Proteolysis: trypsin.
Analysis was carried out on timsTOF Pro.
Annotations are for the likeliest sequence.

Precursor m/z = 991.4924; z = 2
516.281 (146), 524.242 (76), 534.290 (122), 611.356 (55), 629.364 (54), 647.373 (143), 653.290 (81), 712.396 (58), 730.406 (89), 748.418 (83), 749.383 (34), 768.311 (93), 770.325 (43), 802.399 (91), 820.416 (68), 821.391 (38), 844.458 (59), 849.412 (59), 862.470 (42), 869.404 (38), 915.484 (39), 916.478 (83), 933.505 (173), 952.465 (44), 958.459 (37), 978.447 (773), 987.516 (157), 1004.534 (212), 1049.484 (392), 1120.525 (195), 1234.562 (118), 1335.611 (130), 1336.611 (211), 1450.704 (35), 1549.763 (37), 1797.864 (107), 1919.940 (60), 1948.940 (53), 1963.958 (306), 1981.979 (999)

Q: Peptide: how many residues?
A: Length: 18 residues.

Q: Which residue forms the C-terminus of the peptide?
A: Residue: arginine (R).

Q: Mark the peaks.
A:
| m/z | ion |
|---|---|
| 1981.979 | precursor |
| 978.447 | y8 |
| 1049.484 | y9 |
| 1004.534 | b10 |
| 1336.611 | y12 13C |
| 1120.525 | y10 |
| 933.505 | b9 |
| 987.516 | b10-NH3 |
| 516.281 | b5-H2O |
| 647.373 | b6 |
| 1335.611 | y12 |
| 534.290 | b5 |
| 1234.562 | y11 |
| 1797.864 | y16 |
| 768.311 | y6 |
| 730.406 | b7-H2O |
| 748.418 | b7 |
| 916.478 | b9-NH3 |
| 653.290 | y5 |
| 524.242 | y4 |
| 844.458 | b8-H2O |
| 629.364 | b6-H2O |
| 862.470 | b8 |
| 915.484 | b9-H2O |

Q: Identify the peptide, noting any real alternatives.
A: IATFTLTNAAPIDESFDR
Chance of being right: 99%

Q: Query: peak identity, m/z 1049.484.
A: m/z 1049.484 is identified as y9, representing the last 9 residues (APIDESFDR), charge 1+.